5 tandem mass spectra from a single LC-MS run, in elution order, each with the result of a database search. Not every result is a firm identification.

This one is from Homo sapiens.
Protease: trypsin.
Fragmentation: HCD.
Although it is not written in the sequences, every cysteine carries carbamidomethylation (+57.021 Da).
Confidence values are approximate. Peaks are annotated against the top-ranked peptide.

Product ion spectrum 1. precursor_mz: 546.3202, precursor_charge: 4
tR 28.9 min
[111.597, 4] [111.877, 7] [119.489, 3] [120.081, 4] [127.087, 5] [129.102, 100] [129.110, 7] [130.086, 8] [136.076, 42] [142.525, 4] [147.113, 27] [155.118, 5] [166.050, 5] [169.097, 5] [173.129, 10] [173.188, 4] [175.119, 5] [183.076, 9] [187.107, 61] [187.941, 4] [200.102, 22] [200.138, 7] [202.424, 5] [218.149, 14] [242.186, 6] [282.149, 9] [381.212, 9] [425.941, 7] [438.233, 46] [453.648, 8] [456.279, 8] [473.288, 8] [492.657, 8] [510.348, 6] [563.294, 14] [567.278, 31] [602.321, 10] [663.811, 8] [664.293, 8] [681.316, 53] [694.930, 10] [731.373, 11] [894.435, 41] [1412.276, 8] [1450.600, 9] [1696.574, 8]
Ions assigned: 147.113 (y1); 218.149 (y2); 381.212 (y3); 438.233 (y4); 567.278 (y5); 681.316 (y6); 456.279 (b4); 694.930 (b12^2+); 129.102 (y1-H2O); 130.086 (y1-NH3); 200.138 (y2-H2O); 664.293 (y6-NH3); 187.107 (a2); 242.186 (int KI); 136.076 (Imm-Y)
Suggested sequence: DVKIKKKGKIYSLNEGYAK [0.90]

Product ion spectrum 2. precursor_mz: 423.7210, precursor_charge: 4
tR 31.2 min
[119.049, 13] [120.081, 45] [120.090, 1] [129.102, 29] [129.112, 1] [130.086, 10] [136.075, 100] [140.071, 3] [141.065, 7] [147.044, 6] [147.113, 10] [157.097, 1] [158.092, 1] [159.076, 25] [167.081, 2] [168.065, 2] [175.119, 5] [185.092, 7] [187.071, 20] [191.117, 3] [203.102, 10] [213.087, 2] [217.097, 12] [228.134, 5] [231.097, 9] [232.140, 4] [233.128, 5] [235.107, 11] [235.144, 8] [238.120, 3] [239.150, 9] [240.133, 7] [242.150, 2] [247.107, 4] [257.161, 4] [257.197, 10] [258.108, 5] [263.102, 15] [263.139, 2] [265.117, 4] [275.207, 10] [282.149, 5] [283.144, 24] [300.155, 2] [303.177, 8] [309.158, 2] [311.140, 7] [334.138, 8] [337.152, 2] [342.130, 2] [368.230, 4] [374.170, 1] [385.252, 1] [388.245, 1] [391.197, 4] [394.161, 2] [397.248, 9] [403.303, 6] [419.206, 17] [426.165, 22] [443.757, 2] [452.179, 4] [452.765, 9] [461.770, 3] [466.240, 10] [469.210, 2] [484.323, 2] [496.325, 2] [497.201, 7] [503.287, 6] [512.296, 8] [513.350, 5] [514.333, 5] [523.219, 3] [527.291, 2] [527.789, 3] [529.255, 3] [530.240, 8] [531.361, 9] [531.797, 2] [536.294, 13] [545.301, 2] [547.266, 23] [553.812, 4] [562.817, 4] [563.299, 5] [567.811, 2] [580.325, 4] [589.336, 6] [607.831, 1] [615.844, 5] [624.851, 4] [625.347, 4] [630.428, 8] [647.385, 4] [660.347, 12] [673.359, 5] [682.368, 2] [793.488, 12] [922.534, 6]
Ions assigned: 147.113 (y1); 275.207 (y2); 403.303 (y3); 531.361 (y4); 630.428 (y5); 793.488 (y6); 397.248 (y6^2+); 922.534 (y7); 461.770 (y7^2+); 512.296 (y8^2+); 562.817 (y9^2+); 311.140 (b2); 426.165 (b3); 497.201 (b4); 129.102 (y1-H2O); 130.086 (y1-NH3); 257.197 (y2-H2O); 513.350 (y4-H2O); 514.333 (y4-NH3); 452.765 (y7-H2O^2+); 503.287 (y8-H2O^2+); 553.812 (y9-H2O^2+); 589.336 (y10-H2O^2+); 624.851 (y11-H2O^2+); 625.347 (y11-NH3^2+); 682.368 (y12-H2O^2+); 283.144 (a2); 469.210 (a4); 159.076 (int DA-CO); 185.092 (int TT-H2O); 187.071 (int DA); 203.102 (int TT); 213.087 (int TE-H2O); 228.134 (int VQ); 231.097 (int TE); 235.107 (int FD-CO); 235.144 (int YV-CO); 257.161 (int QK); 258.108 (int DAA); 263.102 (int FD); 263.139 (int YV); 334.138 (int FDA); 385.252 (int QKK); 391.197 (int YVQ); 394.161 (int TEY); 484.323 (int VQKK); 120.081 (Imm-F); 136.075 (Imm-Y)
Suggested sequence: YFDAATTEYVQKKK [0.99]

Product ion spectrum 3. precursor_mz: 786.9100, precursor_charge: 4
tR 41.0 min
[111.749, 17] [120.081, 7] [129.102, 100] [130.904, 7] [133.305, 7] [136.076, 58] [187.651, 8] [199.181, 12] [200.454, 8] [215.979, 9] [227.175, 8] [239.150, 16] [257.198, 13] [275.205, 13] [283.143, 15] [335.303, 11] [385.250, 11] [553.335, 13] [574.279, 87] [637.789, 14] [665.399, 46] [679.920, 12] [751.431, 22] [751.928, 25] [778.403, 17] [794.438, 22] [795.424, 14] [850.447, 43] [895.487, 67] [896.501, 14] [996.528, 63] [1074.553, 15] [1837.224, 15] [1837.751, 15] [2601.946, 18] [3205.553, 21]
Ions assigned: 275.205 (y2); 665.399 (y5); 794.438 (y6); 895.487 (y7); 996.528 (y8); 257.198 (b2); 129.102 (b2^2+); 120.081 (Imm-F); 136.076 (Imm-Y)
Suggested sequence: KKGKIYSLN(+0.98)EGYAKYFDAATTEYVQKK [0.50]; alternatively KKGKIYSLNEGYAKYFDAATTEYVQKK isolated at M+1 [0.05]
The 1 Da shift has two readings: isotope or deamidation.

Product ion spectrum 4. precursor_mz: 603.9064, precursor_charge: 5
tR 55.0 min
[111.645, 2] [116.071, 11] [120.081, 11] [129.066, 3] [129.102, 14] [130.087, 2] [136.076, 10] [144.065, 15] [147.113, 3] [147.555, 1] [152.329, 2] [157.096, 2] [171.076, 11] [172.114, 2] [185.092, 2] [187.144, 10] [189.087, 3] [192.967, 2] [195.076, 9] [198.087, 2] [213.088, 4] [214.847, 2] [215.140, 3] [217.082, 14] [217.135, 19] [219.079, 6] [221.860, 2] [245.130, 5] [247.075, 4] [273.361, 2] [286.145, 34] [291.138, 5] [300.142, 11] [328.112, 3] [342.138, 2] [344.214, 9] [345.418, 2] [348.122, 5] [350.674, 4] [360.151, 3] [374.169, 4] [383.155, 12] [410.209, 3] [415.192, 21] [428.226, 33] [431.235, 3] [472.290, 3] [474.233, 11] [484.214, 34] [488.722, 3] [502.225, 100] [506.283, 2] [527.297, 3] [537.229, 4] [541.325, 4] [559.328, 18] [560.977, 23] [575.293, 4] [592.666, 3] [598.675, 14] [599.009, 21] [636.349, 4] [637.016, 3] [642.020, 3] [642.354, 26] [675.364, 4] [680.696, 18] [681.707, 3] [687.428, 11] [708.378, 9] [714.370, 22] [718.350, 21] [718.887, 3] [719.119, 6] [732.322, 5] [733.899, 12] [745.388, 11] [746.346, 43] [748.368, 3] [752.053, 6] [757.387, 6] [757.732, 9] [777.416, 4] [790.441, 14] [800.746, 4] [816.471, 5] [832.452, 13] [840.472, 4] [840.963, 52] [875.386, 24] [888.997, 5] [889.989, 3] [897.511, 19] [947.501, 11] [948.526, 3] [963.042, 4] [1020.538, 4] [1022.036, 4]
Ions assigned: 147.113 (y1); 559.328 (y5); 687.428 (y6); 344.214 (y6^2+); 816.471 (y7); 947.501 (y8); 733.899 (y12^2+); 790.441 (y13^2+); 527.297 (y13^3+); 840.963 (y14^2+); 560.977 (y14^3+); 897.511 (y15^2+); 598.675 (y15^3+); 963.042 (y16^2+); 642.354 (y16^3+); 1020.538 (y17^2+); 680.696 (y17^3+); 714.370 (y18^3+); 757.387 (y19^3+); 575.293 (y24^5+); 144.065 (b1); 415.192 (b3); 502.225 (b4); 300.142 (b5^2+); 746.346 (b6); 875.386 (b7); 488.722 (b8^2+); 129.102 (y1-H2O); 130.087 (y1-NH3); 832.452 (y14-NH3^2+); 888.997 (y15-NH3^2+); 484.214 (b4-H2O); 291.138 (b5-H2O^2+); 537.229 (b9-H2O^2+); 116.071 (a1); 474.233 (a4); 718.350 (a6); 157.096 (int SP-CO); 185.092 (int SP); 187.144 (int LT-CO); 189.087 (int TD-CO); 215.140 (int LT); 217.082 (int TD); 217.135 (int PF-CO); 219.079 (int DM-CO); 245.130 (int PF); 247.075 (int DM); 348.122 (int TDM); 374.169 (int PFE); 472.290 (int TLTR); 120.081 (Imm-F); 136.076 (Imm-Y); 599.009 (y15^3+ isotope)
Suggested sequence: (+42.01)-TDRSPFETDMLTLTRYVMEKGRQAK [0.99]

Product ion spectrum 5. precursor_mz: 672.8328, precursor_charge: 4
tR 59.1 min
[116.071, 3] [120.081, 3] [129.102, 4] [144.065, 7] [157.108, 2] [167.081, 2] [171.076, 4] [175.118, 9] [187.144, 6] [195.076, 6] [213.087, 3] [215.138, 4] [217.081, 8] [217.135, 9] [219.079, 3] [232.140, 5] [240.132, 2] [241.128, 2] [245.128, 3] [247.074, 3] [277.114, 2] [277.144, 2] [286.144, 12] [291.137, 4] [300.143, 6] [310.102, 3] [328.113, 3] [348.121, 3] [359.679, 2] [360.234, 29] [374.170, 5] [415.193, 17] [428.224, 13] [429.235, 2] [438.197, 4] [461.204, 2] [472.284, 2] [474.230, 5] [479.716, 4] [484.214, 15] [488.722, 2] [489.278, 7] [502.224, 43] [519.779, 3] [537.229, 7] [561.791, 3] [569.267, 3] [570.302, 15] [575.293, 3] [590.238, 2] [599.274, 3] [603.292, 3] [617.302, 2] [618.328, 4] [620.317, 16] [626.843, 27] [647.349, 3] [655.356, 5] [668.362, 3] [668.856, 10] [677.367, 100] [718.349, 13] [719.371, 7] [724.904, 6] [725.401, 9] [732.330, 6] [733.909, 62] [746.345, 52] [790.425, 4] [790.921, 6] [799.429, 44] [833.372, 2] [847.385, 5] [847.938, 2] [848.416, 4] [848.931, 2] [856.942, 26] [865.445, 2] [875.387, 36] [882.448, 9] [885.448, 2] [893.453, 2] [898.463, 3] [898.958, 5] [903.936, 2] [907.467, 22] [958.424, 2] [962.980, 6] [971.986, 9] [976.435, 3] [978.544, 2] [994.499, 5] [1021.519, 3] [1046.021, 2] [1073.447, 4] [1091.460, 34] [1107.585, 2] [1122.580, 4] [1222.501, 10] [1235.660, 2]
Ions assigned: 175.118 (y1); 232.140 (y2); 360.234 (y3); 489.278 (y4); 620.317 (y5); 882.448 (y7); 519.779 (y8^2+); 570.302 (y9^2+); 626.843 (y10^2+); 677.367 (y11^2+); 733.909 (y12^2+); 799.429 (y13^2+); 856.942 (y14^2+); 907.467 (y15^2+); 971.986 (y16^2+); 144.065 (b1); 415.193 (b3); 502.224 (b4); 599.274 (b5); 300.143 (b5^2+); 746.345 (b6); 875.387 (b7); 438.197 (b7^2+); 976.435 (b8); 488.722 (b8^2+); 1091.460 (b9); 1222.501 (b10); 903.936 (b15^2+); 157.108 (y1-H2O); 603.292 (y5-NH3); 1021.519 (y8-NH3); 561.791 (y9-NH3^2+); 1235.660 (y10-NH3); 618.328 (y10-NH3^2+); 668.362 (y11-H2O^2+); 668.856 (y11-NH3^2+); 724.904 (y12-H2O^2+); 725.401 (y12-NH3^2+); 790.425 (y13-H2O^2+); 790.921 (y13-NH3^2+); 847.938 (y14-H2O^2+); 898.463 (y15-H2O^2+); 898.958 (y15-NH3^2+); 962.980 (y16-H2O^2+); 484.214 (b4-H2O); 291.137 (b5-H2O^2+); 958.424 (b8-H2O); 479.716 (b8-H2O^2+); 1073.447 (b9-H2O); 537.229 (b9-H2O^2+); 116.071 (a1); 474.230 (a4); 718.349 (a6); 187.144 (int LT-CO); 215.138 (int LT); 217.081 (int TD); 217.135 (int PF-CO); 219.079 (int DM-CO); 245.128 (int PF); 247.074 (int DM); 348.121 (int TDM); 374.170 (int PFE); 461.204 (int SPFE); 472.284 (int TLTR); 120.081 (Imm-F)
Suggested sequence: (+42.01)-TDRSPFETDMLTLTRYVMEKGR [0.99]